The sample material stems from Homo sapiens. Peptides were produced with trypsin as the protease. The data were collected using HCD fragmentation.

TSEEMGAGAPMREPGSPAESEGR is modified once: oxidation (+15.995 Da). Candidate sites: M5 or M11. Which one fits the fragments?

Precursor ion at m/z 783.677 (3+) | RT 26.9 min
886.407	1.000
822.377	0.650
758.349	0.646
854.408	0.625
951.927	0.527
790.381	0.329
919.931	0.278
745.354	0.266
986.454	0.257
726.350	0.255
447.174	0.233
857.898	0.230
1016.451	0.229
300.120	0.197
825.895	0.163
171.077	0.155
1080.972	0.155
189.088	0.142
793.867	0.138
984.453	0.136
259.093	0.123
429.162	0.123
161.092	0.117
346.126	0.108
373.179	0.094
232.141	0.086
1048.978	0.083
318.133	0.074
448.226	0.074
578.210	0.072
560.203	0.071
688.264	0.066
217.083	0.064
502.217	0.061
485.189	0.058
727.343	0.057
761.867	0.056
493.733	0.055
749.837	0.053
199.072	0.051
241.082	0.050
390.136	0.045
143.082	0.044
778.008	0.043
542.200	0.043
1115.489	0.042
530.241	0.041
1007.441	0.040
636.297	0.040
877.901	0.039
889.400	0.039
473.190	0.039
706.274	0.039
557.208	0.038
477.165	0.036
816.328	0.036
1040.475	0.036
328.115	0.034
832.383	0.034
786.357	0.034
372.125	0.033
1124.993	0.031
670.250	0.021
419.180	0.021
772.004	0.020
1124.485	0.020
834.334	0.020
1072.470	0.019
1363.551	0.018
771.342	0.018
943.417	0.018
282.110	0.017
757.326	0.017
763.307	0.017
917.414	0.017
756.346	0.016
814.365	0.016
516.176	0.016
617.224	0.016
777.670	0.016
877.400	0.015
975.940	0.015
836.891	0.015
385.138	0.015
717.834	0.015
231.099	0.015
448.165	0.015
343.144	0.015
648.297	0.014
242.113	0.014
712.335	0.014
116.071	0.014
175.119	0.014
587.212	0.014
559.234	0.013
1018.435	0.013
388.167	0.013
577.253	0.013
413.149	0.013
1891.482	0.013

The site of modification is M11; the peptide is TSEEMGAGAPM[Oxidation]REPGSPAESEGR. y14^2 at 758.349, y16^2 at 822.377 and y18^2 at 886.407 can be matched with the modification on M11, but not with it on M5.

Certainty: 99%
Marked peaks: 175.119 y1, 232.141 y2, 577.253 y5, 648.297 y6, 745.354 y7, 373.179 y7^2, 832.383 y8, 889.400 y9, 986.454 y10, 493.733 y10^2, 1115.489 y11, 636.297 y12^2, 758.349 y14^2, 793.867 y15^2, 822.377 y16^2, 857.898 y17^2, 886.407 y18^2, 951.927 y19^2, 1016.451 y20^2, 1080.972 y21^2, 1124.485 y22^2, 189.088 b2, 318.133 b3, 447.174 b4, 578.210 b5, 706.274 b7, 834.334 b9, 1363.551 b13, 727.343 y7-H2O, 814.365 y8-H2O, 726.350 y14-CH4SO^2, 749.837 y14-NH3^2, 761.867 y15-CH4SO^2, 790.381 y16-CH4SO^2, 825.895 y17-CH4SO^2, 854.408 y18-CH4SO^2, 877.400 y18-H2O^2, 877.901 y18-NH3^2, 919.931 y19-CH4SO^2, 943.417 y19-NH3^2, 984.453 y20-CH4SO^2, 1007.441 y20-H2O^2, 1048.978 y21-CH4SO^2, 1072.470 y21-NH3^2, 171.077 b2-H2O, 300.120 b3-H2O, 429.162 b4-H2O, 560.203 b5-H2O, 617.224 b6-H2O, 688.264 b7-H2O, 816.328 b9-H2O, 161.092 a2, 419.180 a4, 777.670 precursor-H2O^3, 778.008 precursor-NH3^3, 199.072 internal SE-H2O, 217.083 internal SE, 231.099 internal EE-CO, 241.082 internal EE-H2O, 242.113 internal PGS, 259.093 internal EE, 328.115 internal SEE-H2O, 346.126 internal SEE, 372.125 internal EEM-H2O, 390.136 internal EEM, 477.165 internal SEEM, 530.241 internal PM[Oxidation]RE, 1124.993 y22^2 isotope